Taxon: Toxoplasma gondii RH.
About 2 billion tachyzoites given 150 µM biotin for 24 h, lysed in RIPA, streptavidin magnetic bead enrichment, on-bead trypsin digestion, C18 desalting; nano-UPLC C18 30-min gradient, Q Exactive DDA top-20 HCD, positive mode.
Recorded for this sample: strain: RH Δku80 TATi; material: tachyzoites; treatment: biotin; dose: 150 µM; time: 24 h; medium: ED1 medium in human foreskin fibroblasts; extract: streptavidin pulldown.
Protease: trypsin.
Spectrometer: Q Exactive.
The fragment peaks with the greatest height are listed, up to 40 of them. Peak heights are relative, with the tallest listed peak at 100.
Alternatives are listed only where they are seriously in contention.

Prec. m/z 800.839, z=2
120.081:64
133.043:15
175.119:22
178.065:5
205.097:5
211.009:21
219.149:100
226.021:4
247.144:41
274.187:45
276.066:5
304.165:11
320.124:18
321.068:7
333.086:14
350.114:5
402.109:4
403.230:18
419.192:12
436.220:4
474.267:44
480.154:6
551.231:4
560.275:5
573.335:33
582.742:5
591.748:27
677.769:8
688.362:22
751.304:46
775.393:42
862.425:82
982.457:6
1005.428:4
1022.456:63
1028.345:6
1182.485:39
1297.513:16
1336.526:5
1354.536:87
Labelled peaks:
y1: 175.119
y2: 274.187
y3: 403.230
y4: 474.267
y5: 573.335
y6: 688.362
y7: 775.393
y8: 862.425
y9: 1022.456
y10: 1182.485
y10++: 591.748
y11: 1297.513
y12: 1354.536
y12++: 677.769
y13++: 751.304
b2: 247.144
b3: 304.165
b4: 419.192
b9: 1028.345
y9-NH3: 1005.428
y10-H2O++: 582.742
y12-H2O: 1336.526
a2: 219.149
int FG: 205.097
int DC(cam): 276.066
int FGD: 320.124
int C(cam)C(cam): 321.068
int GDC(cam): 333.086
int FGDC(cam): 480.154
imm(F): 120.081
imm(C(cam)): 133.043
Proposed sequence: VFGDC(cam)C(cam)SSDVAEVR
Confidence in the match: 0.99
Mods: carbamidomethylation on C5 and carbamidomethylation on C6 | Monoisotopic mass: 1599.6657 Da | Intensity explained: 94% | Bond coverage: 13 of 13 | From protein: Alveolin domain containing intermediate filament IMC14 (BN1205_073840, V4YVB5) | Position in protein: 316-329 | Species: Toxoplasma gondii | Observed mass: 1599.663 Da | Order not fixed by the main ion series: none